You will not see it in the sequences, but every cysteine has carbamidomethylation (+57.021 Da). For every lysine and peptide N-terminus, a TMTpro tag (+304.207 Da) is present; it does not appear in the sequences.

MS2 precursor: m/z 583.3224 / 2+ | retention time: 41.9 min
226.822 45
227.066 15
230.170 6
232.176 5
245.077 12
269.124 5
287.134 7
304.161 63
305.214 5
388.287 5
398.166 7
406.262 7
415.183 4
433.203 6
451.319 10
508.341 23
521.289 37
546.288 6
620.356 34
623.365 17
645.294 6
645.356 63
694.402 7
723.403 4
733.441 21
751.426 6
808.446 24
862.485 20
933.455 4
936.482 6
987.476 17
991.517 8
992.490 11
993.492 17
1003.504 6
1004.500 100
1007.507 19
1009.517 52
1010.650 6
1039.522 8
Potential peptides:
1. TDVIEER (prob. 99%)
Calculated monoisotopic mass: 1164.6311 Da | Mass error: -0.7 ppm | Share of listed intensity explained: 38% | Bond coverage: 6 of 6 | Residues the ladder does not order: none
Fragment annotation:
226.822 45 none
227.066 15 none
230.170 6 none
232.176 5 none
245.077 12 none
269.124 5 none
287.134 7 y2-NH3
304.161 63 y2
305.214 5 whole tag
388.287 5 none
398.166 7 none
406.262 7 b1
415.183 4 none
433.203 6 y3
451.319 10 none
508.341 23 none
521.289 37 b2
546.288 6 y4
620.356 34 b3
623.365 17 none
645.294 6 none
645.356 63 y5
694.402 7 none
723.403 4 none
733.441 21 b4
751.426 6 none
808.446 24 none
862.485 20 b5
933.455 4 none
936.482 6 none
987.476 17 none
991.517 8 b6
992.490 11 none
993.492 17 none
1003.504 6 none
1004.500 100 none
1007.507 19 none
1009.517 52 none
1010.650 6 none
1039.522 8 none

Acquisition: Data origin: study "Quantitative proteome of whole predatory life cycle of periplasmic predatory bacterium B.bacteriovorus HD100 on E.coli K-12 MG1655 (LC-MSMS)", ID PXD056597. Taxon: Bdellovibrio bacteriovorus HD100. Experimental condition: strain: HD100 and K-12 MG1655; material: cell pellet; genotype: wild type; medium: Ca/HEPES buffer. Proteins were digested with trypsin. Instrument | Orbitrap Fusion Lumos.